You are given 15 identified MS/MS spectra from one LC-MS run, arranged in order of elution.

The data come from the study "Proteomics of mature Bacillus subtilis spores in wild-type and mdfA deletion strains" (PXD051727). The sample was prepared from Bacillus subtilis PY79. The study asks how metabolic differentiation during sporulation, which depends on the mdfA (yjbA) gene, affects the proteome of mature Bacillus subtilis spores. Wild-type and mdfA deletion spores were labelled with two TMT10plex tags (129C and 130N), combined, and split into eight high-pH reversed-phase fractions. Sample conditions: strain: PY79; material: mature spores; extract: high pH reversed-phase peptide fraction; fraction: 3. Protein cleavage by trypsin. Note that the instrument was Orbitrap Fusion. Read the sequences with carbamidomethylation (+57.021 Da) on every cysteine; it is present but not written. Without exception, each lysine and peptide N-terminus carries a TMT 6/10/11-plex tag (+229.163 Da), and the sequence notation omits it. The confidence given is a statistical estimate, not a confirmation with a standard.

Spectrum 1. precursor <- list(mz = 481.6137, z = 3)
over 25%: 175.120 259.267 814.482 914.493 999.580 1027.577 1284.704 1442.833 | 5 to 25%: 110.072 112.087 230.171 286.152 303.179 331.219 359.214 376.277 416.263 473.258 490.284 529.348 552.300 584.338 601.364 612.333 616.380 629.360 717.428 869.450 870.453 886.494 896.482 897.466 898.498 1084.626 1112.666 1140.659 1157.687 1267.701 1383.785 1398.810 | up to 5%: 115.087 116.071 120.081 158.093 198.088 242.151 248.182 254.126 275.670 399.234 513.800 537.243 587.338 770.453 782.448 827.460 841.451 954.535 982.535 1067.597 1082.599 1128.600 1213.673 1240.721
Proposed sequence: ENRPTSIIQR - very strong
Precursor error: -0.8 ppm; Matched intensity: 66%; Order not shown by the fragments: none
What each peak is:
ion	m/z
y1	175.120
y2	303.179
y3	416.263
y4	529.348
y5	616.380
y6	717.428
y7	814.482
y9	1084.626
b1	359.214
b2	473.258
b3	629.360
b5	827.460
b6	914.493
b7	1027.577
b8	1140.659
y1-NH3	158.093
y2-NH3	286.152
y3-NH3	399.234
y9-NH3	1067.597
b3-NH3	612.333
b6-H2O	896.482
b6-NH3	897.466
a1	331.219
a3	601.364
a6	886.494
a7	999.580
a8	1112.666
parent	1442.833
IQ internal	242.151
immonium R-NH3	112.087
whole tag	230.171

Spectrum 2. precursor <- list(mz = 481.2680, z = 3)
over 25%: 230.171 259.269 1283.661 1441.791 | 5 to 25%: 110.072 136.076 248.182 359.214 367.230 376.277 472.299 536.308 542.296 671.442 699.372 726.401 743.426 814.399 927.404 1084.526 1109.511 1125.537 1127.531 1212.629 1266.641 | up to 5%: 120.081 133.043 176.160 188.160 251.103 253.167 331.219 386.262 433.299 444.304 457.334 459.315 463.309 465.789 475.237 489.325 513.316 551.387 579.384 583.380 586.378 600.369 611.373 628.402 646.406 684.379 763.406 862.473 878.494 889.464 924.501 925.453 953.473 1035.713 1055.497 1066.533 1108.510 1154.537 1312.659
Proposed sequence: ELRDYCK - very strong
Precursor error: +1.4 ppm; Matched intensity: 39%; Order not shown by the fragments: none
What each peak is:
ion	m/z
y1	376.277
y2	536.308
y3	699.372
y4	814.399
y6++	542.296
b1	359.214
b2	472.299
b3	628.402
b4	743.426
y5-NH3	953.473
b3-NH3	611.373
b4-NH3	726.401
b5-NH3	889.464
a1	331.219
a2	444.304
parent	1441.791
immonium C(cam)	133.043
immonium Y	136.076
whole tag	230.171

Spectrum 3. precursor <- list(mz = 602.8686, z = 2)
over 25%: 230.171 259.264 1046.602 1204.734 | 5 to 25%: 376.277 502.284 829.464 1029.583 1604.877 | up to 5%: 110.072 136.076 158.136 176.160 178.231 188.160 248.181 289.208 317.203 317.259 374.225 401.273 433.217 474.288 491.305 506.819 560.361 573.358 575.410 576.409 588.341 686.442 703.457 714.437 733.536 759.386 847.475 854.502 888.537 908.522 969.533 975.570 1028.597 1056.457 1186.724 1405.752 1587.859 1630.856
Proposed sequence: SGQVLDK - strong
Precursor error: -0.2 ppm; Matched intensity: 40%; Order not shown by the fragments: V4-L5
What each peak is:
ion	m/z
y1	376.277
y2	491.305
y4	703.457
y6	888.537
b1	317.203
b2	374.225
b3	502.284
b5	714.437
b6	829.464
a1	289.208
a3	474.288
a5	686.442
parent	1204.734
whole tag	230.171

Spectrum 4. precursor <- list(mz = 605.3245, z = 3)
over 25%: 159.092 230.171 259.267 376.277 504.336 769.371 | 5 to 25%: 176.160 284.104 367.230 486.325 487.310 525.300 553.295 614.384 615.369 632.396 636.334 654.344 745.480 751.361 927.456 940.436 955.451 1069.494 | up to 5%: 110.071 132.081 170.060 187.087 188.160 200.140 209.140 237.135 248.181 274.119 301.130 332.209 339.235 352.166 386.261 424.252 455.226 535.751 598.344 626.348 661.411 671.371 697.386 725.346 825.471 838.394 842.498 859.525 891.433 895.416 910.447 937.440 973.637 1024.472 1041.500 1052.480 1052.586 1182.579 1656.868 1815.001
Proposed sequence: HGETDWNLQQK - very strong
Precursor error: -0.4 ppm; Matched intensity: 74%; Order not shown by the fragments: none
What each peak is:
ion	m/z
y1	376.277
y2	504.336
y3	632.396
y4	745.480
y5	859.525
b1	367.230
b2	424.252
b3	553.295
b4	654.344
b5	769.371
b6	955.451
b7	1069.494
b8	1182.579
y2-H2O	486.325
y2-NH3	487.310
y3-H2O	614.384
y3-NH3	615.369
y5-NH3	842.498
b4-H2O	636.334
b5-H2O	751.361
b6-H2O	937.440
a1	339.235
a3	525.300
a4	626.348
a6	927.456
a7	1041.500
WN internal	301.130
immonium H	110.071
immonium W	159.092
whole tag	230.171

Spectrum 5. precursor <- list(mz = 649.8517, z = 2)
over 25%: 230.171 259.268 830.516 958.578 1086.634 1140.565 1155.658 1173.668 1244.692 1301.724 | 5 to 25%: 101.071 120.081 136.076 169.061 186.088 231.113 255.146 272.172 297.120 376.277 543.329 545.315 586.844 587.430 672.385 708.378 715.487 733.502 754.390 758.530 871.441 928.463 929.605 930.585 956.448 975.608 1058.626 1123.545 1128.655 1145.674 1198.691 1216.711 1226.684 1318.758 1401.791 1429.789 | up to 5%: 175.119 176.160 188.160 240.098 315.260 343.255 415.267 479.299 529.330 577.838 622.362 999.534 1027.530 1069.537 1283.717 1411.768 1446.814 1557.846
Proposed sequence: ISDYYGVPR - strong
Precursor error: +1.5 ppm; Matched intensity: 17%; Order not shown by the fragments: S2-D3
What each peak is:
ion	m/z
y1	175.119
y2	272.172
y6	754.390
y8	956.448
b1	343.255
b3	545.315
b4	708.378
b5	871.441
b6	928.463
b7	1027.530
y2-NH3	255.146
a1	315.260
a7	999.534
immonium Y	136.076
whole tag	230.171

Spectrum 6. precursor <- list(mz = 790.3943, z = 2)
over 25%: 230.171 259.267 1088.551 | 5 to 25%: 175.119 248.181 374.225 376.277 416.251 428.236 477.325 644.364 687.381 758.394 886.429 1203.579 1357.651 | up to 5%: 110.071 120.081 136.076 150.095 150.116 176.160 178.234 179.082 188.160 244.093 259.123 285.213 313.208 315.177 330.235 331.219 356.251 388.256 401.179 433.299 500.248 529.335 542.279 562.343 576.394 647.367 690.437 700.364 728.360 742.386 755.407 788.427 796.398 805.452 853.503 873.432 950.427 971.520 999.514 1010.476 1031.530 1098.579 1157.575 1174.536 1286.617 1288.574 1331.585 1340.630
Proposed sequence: M[+15.9949]DGGWTGIVNER - very strong
Precursor error: +4.9 ppm; Matched intensity: 39%; Order not shown by the fragments: G4-W5, I8-E11
What each peak is:
ion	m/z
y1	175.119
y6	687.381
y7	788.427
y9	1031.530
y10	1088.551
y11	1203.579
b7	950.427
y3-NH3	401.179
y4-NH3	500.248
b2-CH4SO	428.236
b4-CH4SO	542.279
b5-CH4SO	728.360
b7-CH4SO	886.429
b8-CH4SO	999.514
b9-CH4SO	1098.579
parent-CH4SO++	758.394
whole tag	230.171

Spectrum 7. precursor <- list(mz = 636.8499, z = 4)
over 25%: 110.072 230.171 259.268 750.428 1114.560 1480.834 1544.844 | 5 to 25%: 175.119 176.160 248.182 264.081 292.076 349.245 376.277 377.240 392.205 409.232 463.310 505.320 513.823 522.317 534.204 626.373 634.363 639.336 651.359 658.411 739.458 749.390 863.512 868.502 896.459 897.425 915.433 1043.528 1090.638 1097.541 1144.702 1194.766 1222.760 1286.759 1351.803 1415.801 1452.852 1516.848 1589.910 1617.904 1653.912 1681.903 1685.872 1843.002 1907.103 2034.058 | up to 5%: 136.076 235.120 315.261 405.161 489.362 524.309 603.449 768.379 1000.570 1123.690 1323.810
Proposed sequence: LM[+15.9949]NKEPVEEHIVELPHR - strong
Precursor error: -9.1 ppm; Matched intensity: 36%; Order not shown by the fragments: L1-E5, P6-V7, P15-H16
What each peak is:
ion	m/z
y1	175.119
y3	409.232
y4	522.317
y5	651.359
y6	750.428
y7	863.512
y8	1000.570
b5	1090.638
b7	1286.759
b8	1415.801
b9	1544.844
b10	1681.903
y3-NH3	392.205
b6-CH4SO	1123.690
b7-CH4SO	1222.760
b8-CH4SO	1351.803
b10-CH4SO	1617.904
a1	315.261
a9	1516.848
a10	1653.912
immonium H	110.072
whole tag	230.171

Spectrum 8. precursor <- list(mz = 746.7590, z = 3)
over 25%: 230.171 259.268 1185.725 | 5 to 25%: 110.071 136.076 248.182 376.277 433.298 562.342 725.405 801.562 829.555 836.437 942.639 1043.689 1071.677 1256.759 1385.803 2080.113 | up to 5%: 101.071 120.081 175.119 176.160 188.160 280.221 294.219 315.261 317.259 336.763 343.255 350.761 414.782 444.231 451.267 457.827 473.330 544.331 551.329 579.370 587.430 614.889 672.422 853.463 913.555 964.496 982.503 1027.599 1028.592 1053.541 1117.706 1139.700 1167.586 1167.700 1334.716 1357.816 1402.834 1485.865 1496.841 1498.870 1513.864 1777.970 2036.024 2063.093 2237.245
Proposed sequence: KLELENAEQYEGK - very strong
Precursor error: +1.8 ppm; Matched intensity: 56%; Order not shown by the fragments: none
What each peak is:
ion	m/z
y1	376.277
y2	433.298
y3	562.342
y4	725.405
y5	853.463
y6	982.503
y7	1053.541
y8	1167.586
b1	587.430
b1++	294.219
b2++	350.761
b3	829.555
b4	942.639
b5	1071.677
b6	1185.725
b7	1256.759
b8	1385.803
b9	1513.864
y3-H2O	544.331
y5-NH3	836.437
y6-H2O	964.496
b9-NH3	1496.841
a3	801.562
a5	1043.689
a8	1357.816
a9	1485.865
immonium Q	101.071
immonium Y	136.076
whole tag	230.171

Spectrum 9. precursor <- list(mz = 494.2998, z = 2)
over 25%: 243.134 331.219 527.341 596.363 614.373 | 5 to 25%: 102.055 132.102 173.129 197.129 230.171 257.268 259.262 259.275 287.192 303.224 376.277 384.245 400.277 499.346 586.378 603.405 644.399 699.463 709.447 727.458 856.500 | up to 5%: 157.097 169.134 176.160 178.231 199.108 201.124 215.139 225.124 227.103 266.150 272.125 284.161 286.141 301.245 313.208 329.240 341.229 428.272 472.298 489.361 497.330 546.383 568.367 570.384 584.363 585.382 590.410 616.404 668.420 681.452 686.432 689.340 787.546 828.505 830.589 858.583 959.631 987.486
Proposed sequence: TPVSLEL - very strong
Precursor error: -0.1 ppm; Matched intensity: 76%; Order not shown by the fragments: none
What each peak is:
ion	m/z
y1	132.102
b1	331.219
b2	428.272
b3	527.341
b4	614.373
b5	727.458
b6	856.500
y2-H2O	243.134
b4-H2O	596.363
b5-H2O	709.447
a1	303.224
a2	400.277
a3	499.346
a4	586.378
a5	699.463
a6	828.505
PV-CO internal	169.134
SL-CO internal	173.129
PV internal	197.129
SL internal	201.124
PVS-H2O internal	266.150
PVS internal	284.161
immonium E	102.055
whole tag	230.171

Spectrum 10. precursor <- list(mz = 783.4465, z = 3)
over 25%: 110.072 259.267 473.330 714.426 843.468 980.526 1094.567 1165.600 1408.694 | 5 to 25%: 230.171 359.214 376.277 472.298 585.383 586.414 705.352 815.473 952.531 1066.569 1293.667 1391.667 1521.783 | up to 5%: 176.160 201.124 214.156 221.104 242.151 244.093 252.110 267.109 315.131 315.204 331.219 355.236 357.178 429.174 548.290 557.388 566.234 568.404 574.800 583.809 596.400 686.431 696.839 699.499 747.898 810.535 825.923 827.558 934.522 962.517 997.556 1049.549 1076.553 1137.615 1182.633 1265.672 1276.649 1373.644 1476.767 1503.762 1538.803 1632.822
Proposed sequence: ELLEEHNAQDIQIIPK - very strong
Precursor error: +1.0 ppm; Matched intensity: 88%; Order not shown by the fragments: none
What each peak is:
ion	m/z
y1	376.277
y2	473.330
y3	586.414
y4	699.499
y5	827.558
b1	359.214
b2	472.298
b3	585.383
b4	714.426
b5	843.468
b6	980.526
b7	1094.567
b8	1165.600
b9	1293.667
b10	1408.694
b11	1521.783
y3-H2O	568.404
y5-NH3	810.535
b6-H2O	962.517
b7-H2O	1076.553
b8-NH3++	574.800
b9-NH3	1276.649
b10-NH3	1391.667
b11-H2O	1503.762
b12-NH3	1632.822
a1	331.219
a3	557.388
a4	686.431
a5	815.473
a6	952.531
a7	1066.569
a8	1137.615
a9	1265.672
IQ-CO internal	214.156
IQ internal	242.151
QD internal	244.093
HN internal	252.110
EH internal	267.109
AQD internal	315.131
IQI internal	355.236
QDI internal	357.178
NAQD internal	429.174
immonium H	110.072
whole tag	230.171

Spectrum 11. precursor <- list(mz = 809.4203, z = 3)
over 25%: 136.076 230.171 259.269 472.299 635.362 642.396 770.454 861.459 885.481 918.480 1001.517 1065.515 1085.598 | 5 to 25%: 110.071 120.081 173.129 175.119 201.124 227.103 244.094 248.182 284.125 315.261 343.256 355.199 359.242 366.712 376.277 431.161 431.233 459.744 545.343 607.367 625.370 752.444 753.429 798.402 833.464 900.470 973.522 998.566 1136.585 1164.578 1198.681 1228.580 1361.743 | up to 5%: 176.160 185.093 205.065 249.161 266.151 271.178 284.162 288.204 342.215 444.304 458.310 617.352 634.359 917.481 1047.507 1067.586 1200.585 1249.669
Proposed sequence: IEYPEGM[+15.9949]YLSIDQPSVALR - very strong
Precursor error: -0.5 ppm; Matched intensity: 83%; Order not shown by the fragments: P4-E5
What each peak is:
ion	m/z
y1	175.119
y2	288.204
y3	359.242
y4	458.310
y5	545.343
y6	642.396
y7	770.454
y8	885.481
y9	998.566
y10	1085.598
y11	1198.681
y12	1361.743
b1	343.256
b2	472.299
b3	635.362
b5	861.459
b6	918.480
b7	1065.515
b8	1228.580
y2-NH3	271.178
y3-NH3	342.215
y6-NH3	625.370
y7-H2O	752.444
y7-NH3	753.429
y10-H2O	1067.586
b3-H2O	617.352
b6-H2O	900.470
b7-CH4SO	1001.517
b7-H2O	1047.507
b8-CH4SO	1164.578
a1	315.261
a2	444.304
a3	607.367
a5	833.464
a8	1200.585
LS-CO internal	173.129
PS internal	185.093
LS internal	201.124
GM[+15.9949] internal	205.065
PE internal	227.103
DQ internal	244.094
PSV-H2O internal	266.151
PEG internal	284.125
PSV internal	284.162
PSVA internal	355.199
PEGM[+15.9949] internal	431.161
immonium Y	136.076
whole tag	230.171

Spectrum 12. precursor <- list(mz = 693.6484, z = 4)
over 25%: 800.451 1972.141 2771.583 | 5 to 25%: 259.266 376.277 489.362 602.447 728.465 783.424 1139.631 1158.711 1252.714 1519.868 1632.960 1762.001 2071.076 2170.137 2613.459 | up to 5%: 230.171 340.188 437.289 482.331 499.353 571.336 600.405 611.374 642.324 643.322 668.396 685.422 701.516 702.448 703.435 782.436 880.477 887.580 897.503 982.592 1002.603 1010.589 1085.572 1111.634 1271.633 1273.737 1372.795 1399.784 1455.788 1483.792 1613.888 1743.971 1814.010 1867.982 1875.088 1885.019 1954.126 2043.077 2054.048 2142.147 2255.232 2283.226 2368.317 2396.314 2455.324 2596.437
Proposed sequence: IREGDPLEIFVDRDGEVILK - very strong
Precursor error: +0.4 ppm; Matched intensity: 81%; Order not shown by the fragments: I1-R2, E3-G4, G15-E16
What each peak is:
ion	m/z
y1	376.277
y2	489.362
y3	602.447
y4	701.516
y6	887.580
y7	1002.603
y8	1158.711
y9	1273.737
y10	1372.795
y11	1519.868
y12	1632.960
y13	1762.001
y14	1875.088
y15	1972.141
b2	499.353
b4	685.422
b5	800.451
b6	897.503
b7	1010.589
b8	1139.631
b9	1252.714
b10	1399.784
b12	1613.888
b14	1885.019
b16	2071.076
b17	2170.137
b17++	1085.572
b18	2283.226
b19	2396.314
y15-H2O	1954.126
y18-H2O	2255.232
b2-NH3	482.331
b3-NH3	611.374
b4-NH3	668.396
b5-H2O	782.436
b5-NH3	783.424
b6-NH3	880.477
b14-NH3	1867.982
b16-NH3	2054.048
a3	600.405
a7	982.592
a8	1111.634
a16	2043.077
a17	2142.147
a19	2368.317
parent	2771.583
PLE internal	340.188
whole tag	230.171

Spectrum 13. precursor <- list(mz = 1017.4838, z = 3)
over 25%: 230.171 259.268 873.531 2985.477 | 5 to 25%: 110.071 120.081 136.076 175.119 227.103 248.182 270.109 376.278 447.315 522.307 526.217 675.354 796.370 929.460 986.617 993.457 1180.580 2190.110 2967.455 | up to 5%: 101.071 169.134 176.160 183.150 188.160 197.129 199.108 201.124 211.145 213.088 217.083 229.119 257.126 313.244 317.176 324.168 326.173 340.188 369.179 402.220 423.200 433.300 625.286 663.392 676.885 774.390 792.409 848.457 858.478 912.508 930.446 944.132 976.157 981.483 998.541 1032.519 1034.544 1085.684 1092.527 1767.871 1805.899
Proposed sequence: TNTEM[+15.9949]GNVQAVM[+15.9949]DGDIDTFIDAYLR - strong
Precursor error: +2.8 ppm; Matched intensity: 18%; Order not shown by the fragments: T1-E4, M5-N7, Q9-D17, T18-D21, A22-L24
What each peak is:
ion	m/z
y1	175.119
y4	522.307
y8	998.541
b4	675.354
b7	993.457
b8	1092.527
b7-CH4SO	929.460
immonium Q	101.071
immonium F	120.081
immonium Y	136.076
whole tag	230.171

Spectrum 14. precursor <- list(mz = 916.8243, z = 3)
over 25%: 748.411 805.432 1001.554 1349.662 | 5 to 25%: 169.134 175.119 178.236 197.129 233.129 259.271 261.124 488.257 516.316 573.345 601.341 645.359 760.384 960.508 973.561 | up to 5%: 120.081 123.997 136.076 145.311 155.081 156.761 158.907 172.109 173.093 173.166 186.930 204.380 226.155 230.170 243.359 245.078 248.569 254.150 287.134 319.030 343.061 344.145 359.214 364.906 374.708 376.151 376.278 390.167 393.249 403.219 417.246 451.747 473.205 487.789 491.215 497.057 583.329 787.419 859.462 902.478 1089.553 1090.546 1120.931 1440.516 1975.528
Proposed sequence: EEIFGPVLTAIPYETVDEVIER - very strong
Precursor error: +1.4 ppm; Matched intensity: 82%; Order not shown by the fragments: L8-I11, P12-Y13, I20-E21
What each peak is:
ion	m/z
y1	175.119
y3	417.246
y4	516.316
y5	645.359
y6	760.384
y7	859.462
y8	960.508
y9	1089.553
y11	1349.662
b1	359.214
b2	488.257
b3	601.341
b4	748.411
b5	805.432
b6	902.478
b7	1001.554
y2-NH3	287.134
b3-H2O	583.329
b5-H2O	787.419
a3	573.345
a7	973.561
GP internal	155.081
PV-CO internal	169.134
TA internal	173.093
PV internal	197.129
PY-CO internal	233.129
DE internal	245.078
GPV internal	254.150
PY internal	261.124
VDE internal	344.145
PYE internal	390.167
PYET internal	491.215
immonium F	120.081
immonium Y	136.076
whole tag	230.170

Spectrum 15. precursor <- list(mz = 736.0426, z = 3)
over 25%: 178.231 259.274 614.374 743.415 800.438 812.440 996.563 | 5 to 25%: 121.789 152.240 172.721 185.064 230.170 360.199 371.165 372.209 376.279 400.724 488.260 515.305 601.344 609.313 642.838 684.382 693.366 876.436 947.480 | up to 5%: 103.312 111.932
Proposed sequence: VEGVEGM[+15.9949]AQALQM[+15.9949]IQQGR - very strong
Precursor error: -1.1 ppm; Matched intensity: 58%; Order not shown by the fragments: V1-G3, A8-L11, Q12-M13, Q16-R18
What each peak is:
ion	m/z
y3	360.199
y4	488.260
y5	601.344
y7	876.436
b3	515.305
b4	614.374
b5	743.415
b6	800.438
b7	947.480
y6-CH4SO	684.382
y7-CH4SO	812.440
y9-CH4SO	996.563
whole tag	230.170